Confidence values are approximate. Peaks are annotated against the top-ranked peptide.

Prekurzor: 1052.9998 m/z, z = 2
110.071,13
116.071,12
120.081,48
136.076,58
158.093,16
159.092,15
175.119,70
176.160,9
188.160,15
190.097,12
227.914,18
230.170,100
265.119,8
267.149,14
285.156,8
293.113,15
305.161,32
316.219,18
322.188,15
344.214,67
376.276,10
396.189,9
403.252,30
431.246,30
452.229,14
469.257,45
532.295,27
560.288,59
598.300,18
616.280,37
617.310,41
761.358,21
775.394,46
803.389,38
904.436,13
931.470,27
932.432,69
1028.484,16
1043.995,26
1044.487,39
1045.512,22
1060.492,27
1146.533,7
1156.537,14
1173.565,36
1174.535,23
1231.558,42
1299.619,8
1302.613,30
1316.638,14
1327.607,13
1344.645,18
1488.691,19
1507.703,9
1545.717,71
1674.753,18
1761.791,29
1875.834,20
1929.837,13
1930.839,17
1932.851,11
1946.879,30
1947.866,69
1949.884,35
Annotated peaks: 120.081 immonium F, 136.076 immonium Y, 158.093 y1-NH3, 159.092 immonium W, 175.119 y1, 230.170 whole tag, 265.119 internal YE-CO, 285.156 internal NGL, 293.113 internal YE, 305.161 y2-NH3, 316.219 a1, 322.188 y2, 344.214 b1, 403.252 a2, 431.246 b2, 452.229 y3-NH3, 469.257 y3, 532.295 a3, 560.288 b3, 598.300 y4, 617.310 b4, 761.358 y5, 775.394 a5, 803.389 b5, 904.436 a6, 931.470 y7, 932.432 b6, 1028.484 y8-NH3, 1043.995 precursor-H2O++, 1044.487 precursor-NH3++, 1045.512 y8, 1060.492 b7, 1146.533 a8, 1173.565 y9, 1174.535 b8, 1231.558 b9, 1302.613 y10, 1316.638 a10, 1327.607 b10-NH3, 1344.645 b10, 1488.691 y11, 1507.703 b11, 1545.717 y12, 1674.753 y13, 1761.791 y14
Plausible peptides: {"(+229.16)-NSEGWEQNGLYEFFR": "99%"}
Mods: a TMT 6/10/11-plex tag on the N-terminus | Chemical formula: C93[13C]4H134N23[15N]O29 | Theoretical neutral mass: 2103.9853 Da | Mass error: -0.1 ppm | Bond coverage: 14 of 14 | Protein: Calcium homeostasis endoplasmic reticulum protein (CHERP, Q8IWX8) | Position in protein: 704-718 | Order not fixed by the main ion series: none

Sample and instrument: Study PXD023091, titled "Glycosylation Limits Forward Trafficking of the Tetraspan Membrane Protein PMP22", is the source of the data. The sample was sourced from Homo sapiens. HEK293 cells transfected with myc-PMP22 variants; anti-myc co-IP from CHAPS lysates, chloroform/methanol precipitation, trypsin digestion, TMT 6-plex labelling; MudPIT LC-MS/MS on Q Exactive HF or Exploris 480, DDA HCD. The sample: strain: HEK293; material: cell lysate; treatment: anti-myc co-immunoprecipitation (PMP22 bait); extract: anti-myc immunoprecipitate; method: TMT 6-plex, MudPIT LC-MS/MS. Protease: trypsin. How were the ions fragmented? By HCD.